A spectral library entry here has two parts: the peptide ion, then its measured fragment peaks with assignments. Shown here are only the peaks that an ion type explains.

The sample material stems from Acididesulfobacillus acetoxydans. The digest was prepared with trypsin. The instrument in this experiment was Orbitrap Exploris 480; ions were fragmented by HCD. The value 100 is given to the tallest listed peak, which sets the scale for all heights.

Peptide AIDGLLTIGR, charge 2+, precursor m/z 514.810
143.119,6.7 <GL-CO internal>;
157.134,76.3 <a2>;
171.113,2.7 <GL internal>;
175.120,10.7 <y1>;
185.130,20.0 <b2>;
197.131,7.7 <LT-H2O internal>;
201.124,3.9 <ID-CO internal>;
215.141,9.4 <LT internal>;
229.119,2.8 <ID internal>;
232.144,5.7 <y2>;
286.142,10.7 <IDG internal>;
300.157,4.3 <b3>;
345.228,4.6 <y3>;
357.176,10.9 <b4>;
399.228,3.4 <IDGL internal>;
442.268,6.2 <a5>;
446.273,19.4 <y4>;
470.261,2.5 <b5>;
559.360,41.5 <y5>;
672.435,14.2 <y6>;
729.465,32.4 <y7>;
826.489,8.0 <y8-H2O>;
827.467,2.6 <y8-NH3>;
844.494,100.0 <y8>
Probability correct: 0.99

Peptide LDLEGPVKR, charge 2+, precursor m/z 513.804
102.056,8.7 <imm(E)>;
158.094,11.1 <y1-NH3>;
175.120,25.7 <y1>;
201.125,25.7 <a2>;
229.119,42.9 <b2>;
278.685,11.3 <y5^2>;
303.214,4.7 <y2>;
334.200,6.3 <y6-H2O^2>;
342.204,11.5 <b3>;
358.162,5.6 <DLE internal>;
399.748,44.5 <y7^2>;
448.260,4.2 <y8-H2O^2>;
457.261,31.5 <y8^2>;
471.252,5.5 <b4>;
499.342,20.7 <y4>;
556.360,100.0 <y5>;
667.395,5.2 <y6-H2O>;
685.401,75.3 <y6>;
798.488,41.9 <y7>;
913.516,39.6 <y8>
Probability correct: 0.99